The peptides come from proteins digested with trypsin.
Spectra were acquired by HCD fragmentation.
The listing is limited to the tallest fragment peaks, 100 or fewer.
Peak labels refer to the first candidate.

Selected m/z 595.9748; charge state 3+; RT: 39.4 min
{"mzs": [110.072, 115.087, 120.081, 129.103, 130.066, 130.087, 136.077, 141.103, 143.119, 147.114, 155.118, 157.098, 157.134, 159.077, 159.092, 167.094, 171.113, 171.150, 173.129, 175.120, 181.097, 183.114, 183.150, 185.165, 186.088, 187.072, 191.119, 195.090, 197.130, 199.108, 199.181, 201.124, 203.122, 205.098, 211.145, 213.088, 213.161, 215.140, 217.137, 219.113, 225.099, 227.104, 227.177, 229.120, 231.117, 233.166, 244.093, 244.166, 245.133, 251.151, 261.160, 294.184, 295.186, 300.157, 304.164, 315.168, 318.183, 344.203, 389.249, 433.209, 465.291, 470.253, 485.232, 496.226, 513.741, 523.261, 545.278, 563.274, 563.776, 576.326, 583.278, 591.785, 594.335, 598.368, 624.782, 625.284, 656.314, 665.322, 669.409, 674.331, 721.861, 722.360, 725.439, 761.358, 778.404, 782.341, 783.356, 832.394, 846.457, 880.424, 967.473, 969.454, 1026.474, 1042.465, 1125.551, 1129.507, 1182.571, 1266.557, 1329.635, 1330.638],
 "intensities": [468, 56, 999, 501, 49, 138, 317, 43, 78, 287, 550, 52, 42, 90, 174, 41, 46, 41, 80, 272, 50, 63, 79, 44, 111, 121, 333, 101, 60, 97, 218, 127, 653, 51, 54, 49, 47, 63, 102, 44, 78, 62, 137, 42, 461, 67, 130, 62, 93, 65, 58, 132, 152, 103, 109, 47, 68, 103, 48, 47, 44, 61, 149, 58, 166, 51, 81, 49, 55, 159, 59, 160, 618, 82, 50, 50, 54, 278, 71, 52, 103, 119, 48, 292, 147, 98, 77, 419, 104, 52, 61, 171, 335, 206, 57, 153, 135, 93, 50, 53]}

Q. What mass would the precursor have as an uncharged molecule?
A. 1784.903 Da. Working: subtract the proton mass 1.00728 from the m/z, then multiply by 3.

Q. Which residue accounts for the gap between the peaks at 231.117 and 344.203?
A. Taking the difference yields 113.086, in agreement with leucine or isoleucine (L/I), residue mass 113.084.

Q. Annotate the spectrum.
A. y1 175.120; y4 545.278; y5 674.331; y6 761.358; y7 832.394; y8 969.454; y8²⁺ 485.232; y9 1026.474; y9²⁺ 513.741; y10 1125.551; y10²⁺ 563.274; y11 1182.571; y11²⁺ 591.785; y12 1329.635; y12²⁺ 665.322; y13²⁺ 721.861; y14²⁺ 778.404; b2 231.117; b3 344.203; y5-H2O 656.314; y11-NH3²⁺ 583.278; a2 203.122; int GV-CO 129.103; int GV 157.098; int AS 159.077; int GH-CO 167.094; int GH 195.090; int LL-CO 199.181; int FG 205.098; int ML-CO 217.137; int LL 227.177; int LF-CO 233.166; int EN 244.093; int ML 245.133; int LF 261.160; int FGV 304.164; int LFG 318.183; imm(H) 110.072; imm(F) 120.081; y10²⁺ 13C 563.776; y13²⁺ 13C 722.360; y12 13C 1330.638

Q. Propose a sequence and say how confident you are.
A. VMLLFGVGHASENQQR, 99%

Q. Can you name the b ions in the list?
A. b2 and b3.

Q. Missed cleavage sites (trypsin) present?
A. No missed sites.

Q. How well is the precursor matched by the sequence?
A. Error +1.9 ppm vs. calculated m/z 595.9737.